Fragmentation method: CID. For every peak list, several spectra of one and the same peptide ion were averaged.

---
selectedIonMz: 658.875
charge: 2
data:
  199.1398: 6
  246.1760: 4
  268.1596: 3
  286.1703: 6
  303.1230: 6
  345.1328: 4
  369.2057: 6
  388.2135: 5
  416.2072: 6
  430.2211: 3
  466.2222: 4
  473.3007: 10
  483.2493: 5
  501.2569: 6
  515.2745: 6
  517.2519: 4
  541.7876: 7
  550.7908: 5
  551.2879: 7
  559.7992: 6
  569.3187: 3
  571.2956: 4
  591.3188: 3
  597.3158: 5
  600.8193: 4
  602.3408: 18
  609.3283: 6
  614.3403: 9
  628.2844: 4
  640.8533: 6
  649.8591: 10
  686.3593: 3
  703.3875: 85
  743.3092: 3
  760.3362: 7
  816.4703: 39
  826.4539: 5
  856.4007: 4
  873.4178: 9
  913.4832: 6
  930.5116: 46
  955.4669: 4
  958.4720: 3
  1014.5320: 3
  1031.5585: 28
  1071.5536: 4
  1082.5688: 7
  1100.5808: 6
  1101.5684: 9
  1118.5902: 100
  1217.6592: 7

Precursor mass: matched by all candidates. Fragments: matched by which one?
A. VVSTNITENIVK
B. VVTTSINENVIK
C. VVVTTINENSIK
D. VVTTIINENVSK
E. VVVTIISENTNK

A fits best.

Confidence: 99%
What each peak is:
1118.5902 → y10
703.3875 → y6
930.5116 → y8
816.4703 → y7
1031.5585 → y9
602.3408 → y5
649.8591 → precursor-18^2+
473.3007 → y4
614.3403 → b6
1101.5684 → y10-17
1217.6592 → y11
551.2879 → y10-17^2+
416.2072 → STNI internal
609.3283 → y11^2+
199.1398 → b2
303.1230 → STN internal
1100.5808 → y10-18
501.2569 → b5
559.7992 → y10^2+
286.1703 → b3
369.2057 → b4-18
913.4832 → y8-17
483.2493 → b5-18
550.7908 → y10-18^2+
597.3158 → b6-17
246.1760 → y2
345.1328 → TEN internal
1071.5536 → b10
600.8193 → y11-17^2+
1014.5320 → y9-17
686.3593 → y6-17
958.4720 → b9
268.1596 → b3-18
430.2211 → TNIT internal